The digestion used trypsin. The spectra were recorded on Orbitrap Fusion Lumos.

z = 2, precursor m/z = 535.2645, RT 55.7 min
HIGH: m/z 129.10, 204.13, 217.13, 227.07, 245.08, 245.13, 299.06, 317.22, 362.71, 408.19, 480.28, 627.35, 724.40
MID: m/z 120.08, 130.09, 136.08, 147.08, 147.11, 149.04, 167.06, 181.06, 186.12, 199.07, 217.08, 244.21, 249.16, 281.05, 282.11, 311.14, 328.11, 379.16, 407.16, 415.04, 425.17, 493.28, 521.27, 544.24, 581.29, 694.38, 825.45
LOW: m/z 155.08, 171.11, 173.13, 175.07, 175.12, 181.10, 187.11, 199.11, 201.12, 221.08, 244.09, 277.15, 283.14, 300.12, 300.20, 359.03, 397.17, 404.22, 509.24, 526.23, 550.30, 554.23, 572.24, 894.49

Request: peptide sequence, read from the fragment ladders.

The neutral mass is 1068.514 Da for the 2+ precursor at m/z 535.2645.

Starting from water plus a proton (19.018), the y series reads from the C-terminus:
y1 147.11: +128.09 = K
y2 204.13: +57.02 = G
y3 317.22: +113.09 = L/I
y4 480.28: +163.06 = Y
y5 627.35: +147.07 = F
y6 724.40: +97.05 = P
y7 825.45: +101.05 = T
How far from the last y ion to MH+? 244.07 = maybe D + E, or M(+15.99) + P; order not shown

Reading, N- to C-terminus: [gap 244.07]TPFYLGK (unresolved stretches are given as masses). Read L as L or I.

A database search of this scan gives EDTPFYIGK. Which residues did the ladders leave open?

244.07 Da is ED, whose residues add up to 244.070.
Peptide mass: 1068.513 Da (calculated).

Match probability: 99%
Fragment matches:
120.08,imm F
129.10,y1-H2O
130.09,y1-NH3
136.08,imm Y
147.11,y1
171.11,int(IG)
181.10,int(TP-H2O)
186.12,y2-H2O
187.11,y2-NH3
199.11,int(TP)
204.13,y2
217.08,a2
217.13,int(PF-CO)
227.07,b2-H2O
245.08,b2
245.13,int(PF)
249.16,int(YI-CO)
277.15,int(YI)
283.14,int(FY-CO)
311.14,int(FY)
317.22,y3
328.11,b3-H2O
362.71,y6²⁺
404.22,y7-H2O²⁺
408.19,int(PFY)
425.17,b4-H2O
480.28,y4
509.24,int(TPFY)
521.27,int(PFYI)
572.24,b5-H2O
627.35,y5
724.40,y6
825.45,y7